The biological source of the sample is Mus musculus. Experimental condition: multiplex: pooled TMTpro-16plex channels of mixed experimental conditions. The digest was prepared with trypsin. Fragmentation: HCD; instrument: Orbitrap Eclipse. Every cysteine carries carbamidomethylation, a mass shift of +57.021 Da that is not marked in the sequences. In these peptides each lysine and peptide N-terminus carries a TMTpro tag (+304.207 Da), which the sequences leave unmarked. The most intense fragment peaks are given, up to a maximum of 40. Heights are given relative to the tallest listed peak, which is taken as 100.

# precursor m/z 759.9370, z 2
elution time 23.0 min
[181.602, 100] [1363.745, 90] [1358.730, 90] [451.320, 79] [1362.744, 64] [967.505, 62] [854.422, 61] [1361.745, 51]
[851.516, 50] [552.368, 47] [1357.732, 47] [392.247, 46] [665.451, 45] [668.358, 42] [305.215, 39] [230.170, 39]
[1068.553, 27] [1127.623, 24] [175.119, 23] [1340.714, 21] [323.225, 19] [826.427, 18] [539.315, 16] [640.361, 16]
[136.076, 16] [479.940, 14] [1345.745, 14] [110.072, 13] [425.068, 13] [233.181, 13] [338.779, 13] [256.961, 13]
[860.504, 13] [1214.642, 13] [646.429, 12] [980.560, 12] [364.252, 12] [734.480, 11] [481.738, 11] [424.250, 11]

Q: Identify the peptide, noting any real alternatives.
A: SFEGELTK
Estimated probability: 99%

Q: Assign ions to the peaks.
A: 451.32 [y1]; 967.51 [b6]; 854.42 [b5]; 851.52 [y5]; 552.37 [y2]; 392.25 [b1]; 665.45 [y3]; 668.36 [b3]; 305.22 [tag ion]; 1068.55 [b7]; 1127.62 [y7]; 826.43 [a5]; 539.32 [b2]; 640.36 [a3]; 980.56 [y6]; 364.25 [a1]

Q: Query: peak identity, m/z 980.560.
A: m/z 980.560 is labelled y6, which refers to the last 6 residues (EGELTK), charge 1+.

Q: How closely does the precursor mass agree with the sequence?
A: That is an error of +0.5 ppm, since the calculated m/z is 759.9366.